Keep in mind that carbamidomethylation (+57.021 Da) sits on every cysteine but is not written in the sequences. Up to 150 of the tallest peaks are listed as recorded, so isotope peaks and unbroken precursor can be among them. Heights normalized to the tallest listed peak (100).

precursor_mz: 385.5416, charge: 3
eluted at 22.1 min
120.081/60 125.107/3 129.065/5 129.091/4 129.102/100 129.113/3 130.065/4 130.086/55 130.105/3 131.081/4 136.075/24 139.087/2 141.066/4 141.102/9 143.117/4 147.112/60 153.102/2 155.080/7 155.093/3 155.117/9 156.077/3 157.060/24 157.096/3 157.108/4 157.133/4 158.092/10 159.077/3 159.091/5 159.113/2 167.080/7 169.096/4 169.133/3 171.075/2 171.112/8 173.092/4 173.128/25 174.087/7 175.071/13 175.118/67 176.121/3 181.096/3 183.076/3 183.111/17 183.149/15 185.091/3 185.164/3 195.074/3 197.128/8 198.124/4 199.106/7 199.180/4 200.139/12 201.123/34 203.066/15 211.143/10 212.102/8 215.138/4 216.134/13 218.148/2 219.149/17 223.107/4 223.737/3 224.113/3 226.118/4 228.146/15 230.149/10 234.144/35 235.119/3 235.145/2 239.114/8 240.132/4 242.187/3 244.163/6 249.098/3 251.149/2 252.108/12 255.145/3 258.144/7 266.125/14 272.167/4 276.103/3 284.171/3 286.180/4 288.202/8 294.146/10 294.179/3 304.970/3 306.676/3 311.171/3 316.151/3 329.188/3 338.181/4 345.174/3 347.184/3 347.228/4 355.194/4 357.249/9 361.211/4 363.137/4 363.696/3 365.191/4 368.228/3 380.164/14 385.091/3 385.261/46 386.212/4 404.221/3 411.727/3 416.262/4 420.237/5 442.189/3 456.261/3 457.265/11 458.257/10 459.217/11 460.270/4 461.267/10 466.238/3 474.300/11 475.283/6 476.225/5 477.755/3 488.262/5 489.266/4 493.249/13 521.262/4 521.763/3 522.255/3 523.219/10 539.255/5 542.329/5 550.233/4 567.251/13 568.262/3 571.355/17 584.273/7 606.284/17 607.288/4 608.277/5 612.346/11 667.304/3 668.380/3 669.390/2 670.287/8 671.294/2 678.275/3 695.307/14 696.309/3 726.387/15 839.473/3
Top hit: LSDLNHQISK (0.99)
PTMs: none | Elemental formula: C49H83N15O17 | Calculated monoisotopic mass: 1153.6091 Da | Mass error: -5.3 ppm | Matched intensity: 34% | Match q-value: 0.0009 | From protein: Peroxiredoxin-4 (Prdx4, O08807) | Protein positions: 180-189 | Organism: Mus musculus | Observed mass: 1153.603 Da | Termini: one end was not made by the enzyme | Order taken from the database: none
Marked peaks: y1 147.11; y2 234.14; y3 347.23; y4 475.28; y5 612.35; y5(2+) 306.68; y6 726.39; y6(2+) 363.70; y7 839.47; y7(2+) 420.24; y8(2+) 477.76; y9(2+) 521.26; b2 201.12; b3 316.15; y1-18 129.10; y1-17 130.09; y2-18 216.13; y4-17 458.26; y7-17(2+) 411.73; b2-18 183.11; a2 173.13; internal-LNH 365.19; internal-NHQ 380.16; internal-HQIS 466.24; internal-LNHQ 493.25; y2 13C 235.15; y9(2+) 13C 521.76

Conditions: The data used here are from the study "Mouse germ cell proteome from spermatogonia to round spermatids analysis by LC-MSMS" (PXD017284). This sample is of Mus musculus origin. The sample: material: male germ cells; fraction: fraction 2. Proteins were subjected to digestion with trypsin. Run on Q Exactive HF, fragmented with HCD.